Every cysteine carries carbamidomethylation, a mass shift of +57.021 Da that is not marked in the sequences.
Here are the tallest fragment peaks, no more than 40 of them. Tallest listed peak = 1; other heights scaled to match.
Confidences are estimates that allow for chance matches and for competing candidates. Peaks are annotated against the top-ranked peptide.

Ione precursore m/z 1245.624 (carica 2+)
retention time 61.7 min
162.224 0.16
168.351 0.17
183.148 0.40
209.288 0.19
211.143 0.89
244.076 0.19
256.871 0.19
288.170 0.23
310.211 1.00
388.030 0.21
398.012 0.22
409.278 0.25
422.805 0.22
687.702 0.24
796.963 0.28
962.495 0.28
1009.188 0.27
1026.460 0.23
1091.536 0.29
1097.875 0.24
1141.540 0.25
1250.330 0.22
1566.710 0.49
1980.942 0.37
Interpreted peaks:
y8: 962.495
y9 +E: 1091.536
y13: 1566.710
y17: 1980.942
b2 +[Delta:H(2)C(2)]-LA: 211.143
b3 +V: 310.211
b4 +V: 409.278
a2: 183.148
Peptide matches:
1) [Delta:H(2)C(2)]-LAVVTPAFVSDCLETLEEIAMR, 0.40
Measured neutral mass: 2489.233 Da

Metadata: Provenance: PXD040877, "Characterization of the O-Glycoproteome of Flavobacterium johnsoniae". Material from Flavobacterium johnsoniae UW101 was analysed. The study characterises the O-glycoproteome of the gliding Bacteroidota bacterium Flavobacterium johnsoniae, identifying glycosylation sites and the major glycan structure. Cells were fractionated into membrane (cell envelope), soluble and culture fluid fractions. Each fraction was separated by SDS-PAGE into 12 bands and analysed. Conditions of this sample: strain: UW101; material: soluble fraction; extract: SDS-PAGE gel bands, trypsin digest. The peptides result from digestion with trypsin. Data acquired on Orbitrap Fusion Lumos.